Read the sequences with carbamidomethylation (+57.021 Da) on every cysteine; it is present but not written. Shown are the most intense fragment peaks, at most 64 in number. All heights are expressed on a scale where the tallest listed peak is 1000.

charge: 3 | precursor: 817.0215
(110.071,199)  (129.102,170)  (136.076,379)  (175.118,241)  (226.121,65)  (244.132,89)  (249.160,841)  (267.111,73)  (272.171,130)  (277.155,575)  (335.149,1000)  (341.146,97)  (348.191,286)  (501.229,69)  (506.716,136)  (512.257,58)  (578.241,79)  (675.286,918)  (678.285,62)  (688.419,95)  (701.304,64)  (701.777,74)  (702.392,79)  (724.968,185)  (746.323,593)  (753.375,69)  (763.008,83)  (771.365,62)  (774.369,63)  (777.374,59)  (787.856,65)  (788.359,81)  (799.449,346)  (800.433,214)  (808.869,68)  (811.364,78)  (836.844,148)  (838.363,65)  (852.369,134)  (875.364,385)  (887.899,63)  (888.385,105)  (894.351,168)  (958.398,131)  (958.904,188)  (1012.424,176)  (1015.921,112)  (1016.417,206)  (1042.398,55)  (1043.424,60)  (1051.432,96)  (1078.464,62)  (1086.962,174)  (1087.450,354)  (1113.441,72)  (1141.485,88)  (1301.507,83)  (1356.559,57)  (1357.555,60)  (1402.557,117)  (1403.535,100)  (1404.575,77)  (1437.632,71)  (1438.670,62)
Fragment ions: 110.071 imm H, 136.076 imm Y, 175.118 y1, 249.160 a2, 267.111 int(EH), 277.155 b2, 335.149 y2, 341.146 int(PGAD), 348.191 b3, 506.716 y9^2+, 578.241 y5, 675.286 y6, 701.777 y12^2+, 724.968 y20^3+, 746.323 y7, 777.374 b7, 787.856 b14^2+, 788.359 b14^2+ isotope, 836.844 y15^2+, 852.369 b15^2+, 875.364 y8, 887.899 b16^2+, 894.351 y16^2+, 958.398 y17^2+, 958.904 y17^2+ isotope, 1012.424 y9, 1015.921 y18^2+, 1016.417 y18^2+ isotope, 1051.432 y19^2+, 1086.962 y20^2+, 1141.485 y10, 1301.507 y11, 1402.557 y12, 1437.632 b13
Proposed sequence: YLAADKDGNVTCEHEAPGADCR
ID confidence: 99%
Mods: only the fixed ones
Elemental formula: C99H153N31O38S2
Share of listed intensity explained: 73%
From protein: Fascin (FSCN1, Q3MHK9)
Residues the ladder does not order: Y1-L2, G8-V10, G18-D20

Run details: Material from Bos taurus was analysed. Sample details: strain: Holstein; material: rumen epithelium. The proteins had been digested by trypsin. Note that the data were acquired on Q Exactive HF with HCD fragmentation.